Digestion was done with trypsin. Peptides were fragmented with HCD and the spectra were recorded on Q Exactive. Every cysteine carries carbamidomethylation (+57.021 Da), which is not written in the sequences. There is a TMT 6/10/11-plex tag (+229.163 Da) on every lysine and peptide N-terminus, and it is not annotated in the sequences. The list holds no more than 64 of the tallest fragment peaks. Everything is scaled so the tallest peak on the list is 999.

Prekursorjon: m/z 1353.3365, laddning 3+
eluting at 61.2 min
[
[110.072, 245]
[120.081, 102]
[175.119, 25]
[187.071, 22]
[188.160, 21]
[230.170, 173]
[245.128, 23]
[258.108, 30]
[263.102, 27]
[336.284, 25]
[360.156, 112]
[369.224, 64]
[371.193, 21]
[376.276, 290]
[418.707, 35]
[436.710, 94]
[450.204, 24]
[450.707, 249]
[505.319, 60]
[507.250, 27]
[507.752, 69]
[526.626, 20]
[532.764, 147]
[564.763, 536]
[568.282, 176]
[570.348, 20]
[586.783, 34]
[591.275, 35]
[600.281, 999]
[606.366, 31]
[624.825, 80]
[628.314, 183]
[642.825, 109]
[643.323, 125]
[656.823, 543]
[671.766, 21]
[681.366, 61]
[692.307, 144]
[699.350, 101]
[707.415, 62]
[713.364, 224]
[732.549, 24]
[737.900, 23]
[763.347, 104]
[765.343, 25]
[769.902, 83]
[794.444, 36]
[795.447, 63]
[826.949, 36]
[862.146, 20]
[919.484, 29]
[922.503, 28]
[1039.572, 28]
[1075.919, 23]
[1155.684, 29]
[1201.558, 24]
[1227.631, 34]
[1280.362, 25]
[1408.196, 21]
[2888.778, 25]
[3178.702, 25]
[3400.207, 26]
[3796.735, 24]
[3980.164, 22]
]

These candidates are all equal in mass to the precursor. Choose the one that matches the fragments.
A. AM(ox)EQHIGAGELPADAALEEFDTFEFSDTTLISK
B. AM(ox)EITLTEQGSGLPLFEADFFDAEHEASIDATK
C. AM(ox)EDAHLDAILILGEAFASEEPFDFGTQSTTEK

Option C. Totals of matched b and y ions: 1 for A, 1 for B and 17 for C.

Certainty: confident, 99%
Assignments: imm. H (110.07) | imm. F (120.08) | int. DA (187.07) | cleaved tag (230.17) | int. PF (245.13) | int. GEA (258.11) | int. FD (263.10) | int. PFD (360.16) | int. LGEA (371.19) | y1 (376.28) | b6++ (450.71) | y2 (505.32) | b7++ (507.25) | b8++ (564.76) | b9-H2O++ (591.28) | b9++ (600.28) | y3 (606.37) | b4-CH4SO (628.31) | b10++ (656.82) | b4 (692.31) | b5-CH4SO (699.35) | y4 (707.42) | b11++ (713.36) | b5 (763.35) | b12++ (769.90) | y5 (794.44) | b15++ (919.48) | y6 (922.50) | y9 (1227.63)